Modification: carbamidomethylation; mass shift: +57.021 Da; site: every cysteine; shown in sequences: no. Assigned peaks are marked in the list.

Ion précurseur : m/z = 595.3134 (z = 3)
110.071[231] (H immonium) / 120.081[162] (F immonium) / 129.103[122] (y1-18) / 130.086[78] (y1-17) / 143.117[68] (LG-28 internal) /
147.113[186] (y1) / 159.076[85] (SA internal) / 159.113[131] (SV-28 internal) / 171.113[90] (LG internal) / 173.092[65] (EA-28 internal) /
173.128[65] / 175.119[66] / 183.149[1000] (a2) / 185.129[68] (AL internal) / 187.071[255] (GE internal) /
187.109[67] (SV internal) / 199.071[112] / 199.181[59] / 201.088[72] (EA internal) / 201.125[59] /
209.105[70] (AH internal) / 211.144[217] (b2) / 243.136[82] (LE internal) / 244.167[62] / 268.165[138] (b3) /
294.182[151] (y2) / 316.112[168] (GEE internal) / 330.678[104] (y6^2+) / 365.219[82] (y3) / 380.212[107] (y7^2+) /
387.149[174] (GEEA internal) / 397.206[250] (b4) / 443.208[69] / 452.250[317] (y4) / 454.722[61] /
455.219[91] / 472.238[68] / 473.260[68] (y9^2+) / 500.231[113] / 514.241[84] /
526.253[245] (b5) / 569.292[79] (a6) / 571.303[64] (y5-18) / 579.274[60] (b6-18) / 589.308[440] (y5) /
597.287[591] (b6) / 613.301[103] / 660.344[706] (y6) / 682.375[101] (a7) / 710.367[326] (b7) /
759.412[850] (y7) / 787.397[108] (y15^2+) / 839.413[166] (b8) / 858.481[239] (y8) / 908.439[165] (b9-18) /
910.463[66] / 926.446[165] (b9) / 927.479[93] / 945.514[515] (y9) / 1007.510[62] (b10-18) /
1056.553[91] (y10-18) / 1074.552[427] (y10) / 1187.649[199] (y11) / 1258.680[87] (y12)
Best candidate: PLGEEALESVVAHSAFK (confident)
Modifications: none | Chemical formula: C80H126N20O26 | Monoisotopic mass: 1782.9152 Da | Mass error: +1.8 ppm | Matched intensity: 90% | Source protein: Sulfotransferase (SULT2B1, A1A4N6) | Protein positions: 230-246 | Protein's organism: Bos taurus

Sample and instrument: The sample was prepared from Bos taurus. Sample conditions: strain: Holstein; material: rumen epithelium. enzyme=trypsin. Acquisition: HCD on Q Exactive HF.